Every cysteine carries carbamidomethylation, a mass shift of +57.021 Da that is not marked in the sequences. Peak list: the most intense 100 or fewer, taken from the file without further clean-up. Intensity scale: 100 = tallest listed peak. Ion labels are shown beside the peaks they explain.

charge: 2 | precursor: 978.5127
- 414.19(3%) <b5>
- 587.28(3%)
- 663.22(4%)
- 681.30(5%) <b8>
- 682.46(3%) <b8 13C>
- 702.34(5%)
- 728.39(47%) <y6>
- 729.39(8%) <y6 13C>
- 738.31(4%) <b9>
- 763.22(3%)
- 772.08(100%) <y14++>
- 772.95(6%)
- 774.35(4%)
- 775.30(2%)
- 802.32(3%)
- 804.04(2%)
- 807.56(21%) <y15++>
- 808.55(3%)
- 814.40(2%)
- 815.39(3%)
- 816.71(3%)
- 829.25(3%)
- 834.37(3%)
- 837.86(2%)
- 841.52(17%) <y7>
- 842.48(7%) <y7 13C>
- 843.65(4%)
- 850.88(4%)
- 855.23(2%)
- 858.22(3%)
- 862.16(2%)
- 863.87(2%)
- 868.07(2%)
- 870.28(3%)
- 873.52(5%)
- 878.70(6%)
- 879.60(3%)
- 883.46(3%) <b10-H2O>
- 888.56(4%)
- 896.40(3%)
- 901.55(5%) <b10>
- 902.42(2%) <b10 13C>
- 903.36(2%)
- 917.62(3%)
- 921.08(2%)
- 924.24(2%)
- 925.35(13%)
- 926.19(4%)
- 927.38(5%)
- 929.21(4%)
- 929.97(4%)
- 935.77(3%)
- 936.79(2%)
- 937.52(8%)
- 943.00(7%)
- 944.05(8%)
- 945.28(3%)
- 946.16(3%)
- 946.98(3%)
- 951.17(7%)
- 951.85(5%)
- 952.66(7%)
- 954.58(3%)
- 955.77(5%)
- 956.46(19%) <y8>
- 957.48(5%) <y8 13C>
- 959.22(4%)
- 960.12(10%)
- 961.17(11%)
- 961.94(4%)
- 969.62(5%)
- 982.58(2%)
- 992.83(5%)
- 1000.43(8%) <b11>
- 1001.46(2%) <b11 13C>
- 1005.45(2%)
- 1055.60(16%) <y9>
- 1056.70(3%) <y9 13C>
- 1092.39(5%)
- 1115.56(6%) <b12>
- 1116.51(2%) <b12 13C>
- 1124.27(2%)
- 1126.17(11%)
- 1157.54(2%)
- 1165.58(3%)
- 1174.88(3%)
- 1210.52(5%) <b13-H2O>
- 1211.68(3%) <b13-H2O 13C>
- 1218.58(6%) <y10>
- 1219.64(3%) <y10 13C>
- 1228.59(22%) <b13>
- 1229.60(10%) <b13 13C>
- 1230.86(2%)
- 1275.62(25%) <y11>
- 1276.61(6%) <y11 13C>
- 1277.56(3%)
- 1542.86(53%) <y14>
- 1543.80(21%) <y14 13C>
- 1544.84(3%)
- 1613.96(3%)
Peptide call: EAAAAPGLGYVDLPNTQIR
Probability: 99%
Error: -0.2 ppm
Explained intensity: 61%
Bonds covered: 8 of 18
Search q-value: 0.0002

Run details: The sample was digested using trypsin. How were the ions fragmented? By CID. Expect fragment mass errors of up to 0.5 m/z.